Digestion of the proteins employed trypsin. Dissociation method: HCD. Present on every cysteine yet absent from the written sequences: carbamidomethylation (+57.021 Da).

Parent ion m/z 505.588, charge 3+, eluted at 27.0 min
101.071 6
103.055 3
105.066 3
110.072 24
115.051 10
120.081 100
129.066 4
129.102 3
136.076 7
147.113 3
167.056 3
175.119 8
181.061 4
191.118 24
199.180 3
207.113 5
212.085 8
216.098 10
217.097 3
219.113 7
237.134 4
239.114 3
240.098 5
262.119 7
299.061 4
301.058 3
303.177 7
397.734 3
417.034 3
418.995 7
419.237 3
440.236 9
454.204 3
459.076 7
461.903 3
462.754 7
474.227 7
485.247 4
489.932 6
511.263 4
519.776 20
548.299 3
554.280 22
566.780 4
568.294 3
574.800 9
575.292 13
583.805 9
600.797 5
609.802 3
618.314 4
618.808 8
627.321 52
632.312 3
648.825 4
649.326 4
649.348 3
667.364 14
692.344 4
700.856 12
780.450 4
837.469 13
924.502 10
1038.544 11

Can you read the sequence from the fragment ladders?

Taking the precursor at m/z 505.588 with its charge of 3+, we get a neutral mass of 1513.742 Da.

Here is the y series, read from the C-terminus and starting from water plus a proton (19.018):
y1 175.119: +156.101 = R
y2 303.177: +128.058 = Q
y3 440.236: +137.059 = H
y4 554.280: +114.044 = N
y5 667.364: +113.084 = L/I
y6 780.450: +113.086 = L/I
y7 837.469: +57.019 = G
y8 924.502: +87.033 = S
y9 1038.544: +114.042 = N
From the last y ion to the whole peptide (MH+): 476.21 = an unresolved gap

The b ions, taken from the N-terminus, build up from a proton (1.007):
b 115.051: +114.044 = perhaps N, or G + G
b 262.119: +147.068 = F

Between the cleavages of b 262.119 and y 1038.544, by the precursor mass: 215.09 = possibly N + T, or Q + S

Result: [114.044]F[215.09]NSGLLNHQR, incomplete where a mass is shown. L is written for L/I.

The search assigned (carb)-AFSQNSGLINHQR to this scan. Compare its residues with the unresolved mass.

- (carb)-A: calculated 114.043, observed 114.044
- SQ: calculated 215.091, observed 215.09
Whole peptide: calculated 1513.739 Da, measured 1513.742.

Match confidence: almost certain, 99%
Assigned peaks: {"Q immonium": 101.071, "H immonium": 110.072, "b1": 115.051, "F immonium": 120.081, "y1": 175.119, "SQ internal": 216.098, "b2": 262.119, "y2": 303.177, "y7++": 419.237, "y3": 440.236, "y8++": 462.754, "y9-NH3++": 511.263, "y9++": 519.776, "y4": 554.280, "y10-H2O++": 574.800, "y10-NH3++": 575.292, "y10++": 583.805, "y11-H2O++": 618.314, "y11-NH3++": 618.808, "y11++": 627.321, "y5": 667.364, "y12-NH3++": 692.344, "y12++": 700.856, "y6": 780.450, "y7": 837.469, "y8": 924.502, "y9": 1038.544}